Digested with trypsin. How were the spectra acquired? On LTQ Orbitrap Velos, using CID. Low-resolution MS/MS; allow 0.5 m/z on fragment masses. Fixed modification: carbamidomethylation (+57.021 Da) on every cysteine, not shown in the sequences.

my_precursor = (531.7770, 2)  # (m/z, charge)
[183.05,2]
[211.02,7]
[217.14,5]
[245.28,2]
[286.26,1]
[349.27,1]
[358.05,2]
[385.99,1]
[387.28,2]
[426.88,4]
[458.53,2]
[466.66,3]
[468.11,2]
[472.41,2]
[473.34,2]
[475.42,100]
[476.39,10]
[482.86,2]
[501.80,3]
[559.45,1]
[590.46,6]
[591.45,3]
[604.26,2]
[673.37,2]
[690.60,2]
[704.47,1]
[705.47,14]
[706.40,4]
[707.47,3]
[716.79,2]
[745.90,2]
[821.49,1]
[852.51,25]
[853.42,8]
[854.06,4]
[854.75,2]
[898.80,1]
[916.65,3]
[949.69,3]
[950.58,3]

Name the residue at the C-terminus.
It is lysine (K).

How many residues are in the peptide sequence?
The peptide has 9 residues.

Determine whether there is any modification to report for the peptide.
None to report.

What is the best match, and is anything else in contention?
{"LPFDDTNLK": "high, 99%"}

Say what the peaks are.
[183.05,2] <none>
[211.02,7] <none>
[217.14,5] <none>
[245.28,2] <none>
[286.26,1] <none>
[349.27,1] <none>
[358.05,2] <none>
[385.99,1] <none>
[387.28,2] <none>
[426.88,4] <y(7)++>
[458.53,2] <none>
[466.66,3] <none>
[468.11,2] <none>
[472.41,2] <none>
[473.34,2] <none>
[475.42,100] <y(4)>
[476.39,10] <y(4) isotope>
[482.86,2] <none>
[501.80,3] <none>
[559.45,1] <none>
[590.46,6] <y(5)>
[591.45,3] <none>
[604.26,2] <none>
[673.37,2] <none>
[690.60,2] <none>
[704.47,1] <none>
[705.47,14] <y(6)>
[706.40,4] <y(6) isotope>
[707.47,3] <none>
[716.79,2] <none>
[745.90,2] <none>
[821.49,1] <none>
[852.51,25] <y(7)>
[853.42,8] <y(7) isotope>
[854.06,4] <none>
[854.75,2] <none>
[898.80,1] <none>
[916.65,3] <b(8)>
[949.69,3] <y(8)>
[950.58,3] <none>

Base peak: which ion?
m/z 475.42 = y(4); the last 4 residues (TNLK), charge 1+.

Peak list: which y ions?
y4, y5, y6, y7 and y8.

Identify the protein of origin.
Testis-specific serine/threonine-protein kinase 4 (TSSK4, A0A287AY08), residues 243 to 251.